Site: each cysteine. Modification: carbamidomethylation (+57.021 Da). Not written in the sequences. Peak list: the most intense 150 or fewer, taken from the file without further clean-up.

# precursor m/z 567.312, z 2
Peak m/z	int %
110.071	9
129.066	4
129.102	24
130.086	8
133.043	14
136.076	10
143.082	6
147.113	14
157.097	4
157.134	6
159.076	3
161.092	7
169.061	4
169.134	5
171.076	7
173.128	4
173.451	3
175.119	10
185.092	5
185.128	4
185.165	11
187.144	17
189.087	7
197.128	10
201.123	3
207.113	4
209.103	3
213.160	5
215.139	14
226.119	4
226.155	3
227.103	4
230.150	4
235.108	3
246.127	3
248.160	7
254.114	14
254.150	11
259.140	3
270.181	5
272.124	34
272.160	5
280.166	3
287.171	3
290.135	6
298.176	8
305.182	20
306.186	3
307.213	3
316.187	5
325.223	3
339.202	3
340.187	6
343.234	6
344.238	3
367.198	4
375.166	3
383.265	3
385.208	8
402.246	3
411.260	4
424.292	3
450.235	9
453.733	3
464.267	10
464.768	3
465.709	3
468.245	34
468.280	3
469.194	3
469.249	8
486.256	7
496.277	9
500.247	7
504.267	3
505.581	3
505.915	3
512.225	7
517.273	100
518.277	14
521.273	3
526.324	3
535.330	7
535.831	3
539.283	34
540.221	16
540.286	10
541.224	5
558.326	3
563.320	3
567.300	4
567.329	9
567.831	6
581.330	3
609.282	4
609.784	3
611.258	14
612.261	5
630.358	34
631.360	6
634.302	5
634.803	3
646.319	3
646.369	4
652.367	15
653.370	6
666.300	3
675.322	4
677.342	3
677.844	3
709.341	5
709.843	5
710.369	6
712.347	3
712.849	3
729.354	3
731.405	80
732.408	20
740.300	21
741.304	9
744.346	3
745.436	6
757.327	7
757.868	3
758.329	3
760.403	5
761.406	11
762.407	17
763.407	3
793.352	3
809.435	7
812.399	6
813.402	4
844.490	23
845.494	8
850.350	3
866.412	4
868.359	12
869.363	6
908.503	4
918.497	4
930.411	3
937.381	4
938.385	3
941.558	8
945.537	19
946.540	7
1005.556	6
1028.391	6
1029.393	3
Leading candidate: STTLTLPSSAR
Certainty: high
Runners-up: nothing close
Monoisotopic mass: 1132.6088 Da
Backbone bonds with an ion: 6 of 10
Protein match: AMIN family periplasmic protein (SMUL_3198, A0AA86APL8)
Location: 46-56
Organism: Sulfurospirillum multivorans
Neutral mass: 1132.609 Da
Fragment annotation: a2 (161.092), b2-H2O (171.076), y1 (175.119), b2 (189.087), y5++ (259.140), b3-H2O (272.124), int LPS-H2O (280.166), b3 (290.135), int LPS (298.176), int TTL (316.187), b4-H2O (385.208), y9-H2O++ (464.267), y9-H2O++ iso1 (464.768), b5-H2O (486.256), y5-NH3 (500.247), b5 (504.267), y5 (517.273), y5 iso1 (518.277), y6 (630.358), y6 iso1 (631.360), y7 (731.405), y7 iso1 (732.408), y8 (844.490), y8 iso1 (845.494), y9 (945.537), y9 iso1 (946.540)
Further peaks fit a co-eluting peptide: IAPSLSTVHM(+15.99)EDINR, 3+, precursor 566.95. Ions: b2 (185.128), y3 (402.246), y5 (646.319), y6 (793.352), y7 (930.411)

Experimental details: The study's record names Sulfurospirillum multivorans and Sulfurospirillum cavolei NBRC 109482. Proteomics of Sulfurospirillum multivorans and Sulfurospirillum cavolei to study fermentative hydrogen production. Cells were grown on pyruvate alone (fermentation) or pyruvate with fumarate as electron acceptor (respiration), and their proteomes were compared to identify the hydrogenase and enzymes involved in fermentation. Sample conditions: material: cells; extract: crude extract, short SDS gel cleanup. The digest was prepared with trypsin. Fragmentation was carried out by HCD, with Orbitrap Fusion as the instrument.